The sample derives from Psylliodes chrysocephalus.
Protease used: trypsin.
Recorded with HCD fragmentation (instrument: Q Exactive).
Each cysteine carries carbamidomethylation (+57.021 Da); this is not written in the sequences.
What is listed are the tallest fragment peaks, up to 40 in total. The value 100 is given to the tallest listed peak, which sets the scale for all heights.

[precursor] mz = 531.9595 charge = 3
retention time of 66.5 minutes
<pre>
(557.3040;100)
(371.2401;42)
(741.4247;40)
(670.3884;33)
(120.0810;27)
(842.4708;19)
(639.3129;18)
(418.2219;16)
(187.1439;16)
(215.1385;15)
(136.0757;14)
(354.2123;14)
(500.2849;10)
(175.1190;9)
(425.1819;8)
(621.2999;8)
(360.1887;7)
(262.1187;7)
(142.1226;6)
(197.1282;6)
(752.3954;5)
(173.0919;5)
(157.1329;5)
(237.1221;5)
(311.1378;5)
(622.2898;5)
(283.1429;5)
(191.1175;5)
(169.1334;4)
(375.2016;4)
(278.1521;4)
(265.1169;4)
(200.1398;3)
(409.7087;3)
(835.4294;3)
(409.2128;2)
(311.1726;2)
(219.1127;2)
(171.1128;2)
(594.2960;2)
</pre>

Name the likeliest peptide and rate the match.
LTYFNITALGEPVR
Match probability: 0.99

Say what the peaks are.
120.08 → immonium F
136.08 → immonium Y
171.11 → int LG
173.09 → int TA
175.12 → y1
187.14 → a2
197.13 → b2-H2O
215.14 → b2
237.12 → int TY-CO
262.12 → int FN
265.12 → int TY
283.14 → int YF-CO
311.14 → int YF
354.21 → y3-NH3
360.19 → b3-H2O
371.24 → y3
375.20 → int FNI
425.18 → int YFN
500.28 → y4
557.30 → y5
621.30 → b5-H2O
622.29 → b5-NH3
639.31 → b5
670.39 → y6
741.42 → y7
752.40 → b6
835.43 → b7-H2O
842.47 → y8